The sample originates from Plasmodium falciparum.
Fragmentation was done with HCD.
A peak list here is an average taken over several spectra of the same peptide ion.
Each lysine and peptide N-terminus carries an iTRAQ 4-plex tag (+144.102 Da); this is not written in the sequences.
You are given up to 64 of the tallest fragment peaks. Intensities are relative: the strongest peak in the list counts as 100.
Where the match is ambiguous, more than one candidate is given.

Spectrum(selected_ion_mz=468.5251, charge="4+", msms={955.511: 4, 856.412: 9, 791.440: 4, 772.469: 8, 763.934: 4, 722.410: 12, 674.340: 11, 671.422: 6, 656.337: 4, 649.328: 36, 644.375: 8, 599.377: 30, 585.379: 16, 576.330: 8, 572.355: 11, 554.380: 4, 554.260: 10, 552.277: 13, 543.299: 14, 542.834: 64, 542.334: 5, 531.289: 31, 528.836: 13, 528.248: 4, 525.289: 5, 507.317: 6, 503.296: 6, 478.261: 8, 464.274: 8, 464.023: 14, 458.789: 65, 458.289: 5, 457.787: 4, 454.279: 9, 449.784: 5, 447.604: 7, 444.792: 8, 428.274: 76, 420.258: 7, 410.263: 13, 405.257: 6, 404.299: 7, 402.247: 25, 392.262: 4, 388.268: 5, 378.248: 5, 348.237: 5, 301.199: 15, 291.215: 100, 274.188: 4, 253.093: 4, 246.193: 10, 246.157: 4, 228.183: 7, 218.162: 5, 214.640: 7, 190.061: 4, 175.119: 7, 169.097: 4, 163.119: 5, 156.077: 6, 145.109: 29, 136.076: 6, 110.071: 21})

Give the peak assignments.
y1 = 291.22, y2 = 428.27, b6^2+ = 458.79, b8^2+ = 542.83, b4 = 531.29, b9^2+ = 599.38, cleaved tag = 145.11, b3 = 402.25, imm. H = 110.07, y3 = 543.30, precursor-18^4+ = 464.02, y2-18 = 410.26, b11^2+ = 722.41, GEIK internal = 572.36, y4 = 674.34, precursor-17^4+ = 464.27, b5 = 644.38, y7^2+ = 478.26, y9^3+ = 447.60, y2^2+ = 214.64, a4 = 503.30, b7^2+ = 507.32, b6-18^2+ = 449.78, y3-18 = 525.29, a1 = 218.16, DH internal = 253.09, PA internal = 169.10, y11^2+ = 763.93, b1 = 246.16, PALMD internal = 528.25, y4-18 = 656.34, IKPA internal = 554.38, y1-17 = 274.19, y7 = 955.51

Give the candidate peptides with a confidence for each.
TVGEIKPALMDHK
ID confidence: 0.99

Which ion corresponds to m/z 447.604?
For m/z 447.604, the assignment is y9^3+: the last 9 residues (IKPALMDHK), charge 3+.

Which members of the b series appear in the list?
b1, b3, b4, b5, b6, b7, b8, b9 and b11.

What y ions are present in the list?
y1, y2, y3, y4, y7, y9 and y11.